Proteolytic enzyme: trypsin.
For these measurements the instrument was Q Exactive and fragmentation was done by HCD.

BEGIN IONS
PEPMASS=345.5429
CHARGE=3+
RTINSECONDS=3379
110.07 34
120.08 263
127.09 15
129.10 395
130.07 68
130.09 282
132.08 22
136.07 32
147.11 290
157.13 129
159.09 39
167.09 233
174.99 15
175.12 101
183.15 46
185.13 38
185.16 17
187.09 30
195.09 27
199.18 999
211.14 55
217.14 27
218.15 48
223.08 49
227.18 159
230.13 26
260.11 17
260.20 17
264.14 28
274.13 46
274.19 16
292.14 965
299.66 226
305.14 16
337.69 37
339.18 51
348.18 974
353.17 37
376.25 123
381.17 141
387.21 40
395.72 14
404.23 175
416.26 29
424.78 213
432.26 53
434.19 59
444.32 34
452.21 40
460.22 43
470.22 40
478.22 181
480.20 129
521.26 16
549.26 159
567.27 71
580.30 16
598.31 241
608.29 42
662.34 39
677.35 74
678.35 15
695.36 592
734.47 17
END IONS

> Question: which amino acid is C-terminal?
Residue: lysine (K).

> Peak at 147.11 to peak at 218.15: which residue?
A residue mass of 71.04, that of alanine (A), matches the observed gap of 71.04.

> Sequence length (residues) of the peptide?
It has 8 residues.

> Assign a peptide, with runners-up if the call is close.
1. LLLPH(cam)WAK 0.90

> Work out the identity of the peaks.
147.11 is y1, 218.15 is y2, 404.23 is y3, 598.31 is y4, 299.66 is y4 2+, 695.36 is y5, 348.18 is y5 2+, 227.18 is b2, 129.10 is y1-H2O, 130.09 is y1-NH3, 580.30 is y4-H2O, 199.18 is a2, 183.15 is int. LP-CO, 211.14 is int. LP, 264.14 is int. PH(cam)-CO, 292.14 is int. PH(cam), 353.17 is int. H(cam)W-CO, 381.17 is int. H(cam)W, 452.21 is int. H(cam)WA, 478.22 is int. PH(cam)W, 549.26 is int. PH(cam)WA, 110.07 is immonium H, 159.09 is immonium W

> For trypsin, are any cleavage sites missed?
Missed cleavages: none.

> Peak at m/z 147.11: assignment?
The peak at m/z 147.11 is the ion y1, which here means the last residue (K), charge 1+.

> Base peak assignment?
m/z 199.18: a2, the first 2 residues (LL), charge 1+, minus CO.